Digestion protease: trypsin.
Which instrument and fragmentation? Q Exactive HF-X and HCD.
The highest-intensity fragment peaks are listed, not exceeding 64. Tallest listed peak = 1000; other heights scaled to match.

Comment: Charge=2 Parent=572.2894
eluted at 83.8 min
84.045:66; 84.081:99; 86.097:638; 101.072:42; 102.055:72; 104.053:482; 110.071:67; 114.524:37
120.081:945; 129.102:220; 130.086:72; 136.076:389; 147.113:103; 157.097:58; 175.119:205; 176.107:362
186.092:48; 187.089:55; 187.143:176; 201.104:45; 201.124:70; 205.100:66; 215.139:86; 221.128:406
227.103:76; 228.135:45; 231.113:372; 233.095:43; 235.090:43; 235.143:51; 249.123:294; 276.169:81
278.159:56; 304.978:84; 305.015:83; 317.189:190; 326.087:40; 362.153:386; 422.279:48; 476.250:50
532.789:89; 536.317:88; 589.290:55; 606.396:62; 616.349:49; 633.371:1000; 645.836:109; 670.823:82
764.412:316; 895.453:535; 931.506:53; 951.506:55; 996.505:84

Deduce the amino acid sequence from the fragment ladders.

For the precursor at m/z 572.2894 in charge state 2+, the neutral mass is 1142.564 Da.

Reading from the C-terminal end, the y series starts at water plus a proton (19.018):
y1 175.119: +156.101 = R
y 536.317: +361.198 = an unresolved gap
y 633.371: +97.054 = P
y 764.412: +131.041 = M
y 895.453: +131.041 = M
y 996.505: +101.052 = T
Delta mass, final y ion to intact peptide (MH+): 147.07 = F

So far the sequence reads FTMMP(361.198 Da)R, with masses in place of the unread parts.

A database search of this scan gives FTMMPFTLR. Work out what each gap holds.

FTL weighs 361.200, for the gap of 361.198.
Whole peptide: calculated 1142.562 Da, measured 1142.564.

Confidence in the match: 99%
Annotation: 175.119 = y1; 536.317 = y4; 633.371 = y5; 317.189 = y5 2+; 764.412 = y6; 895.453 = y7; 996.505 = y8; 249.123 = b2; 616.349 = y5-NH3; 231.113 = b2-H2O; 362.153 = b3-H2O; 221.128 = a2; 187.143 = internal TL-CO; 205.100 = internal TM-CO; 215.139 = internal TL; 233.095 = internal TM; 86.097 = L/I immonium; 104.053 = M immonium; 120.081 = F immonium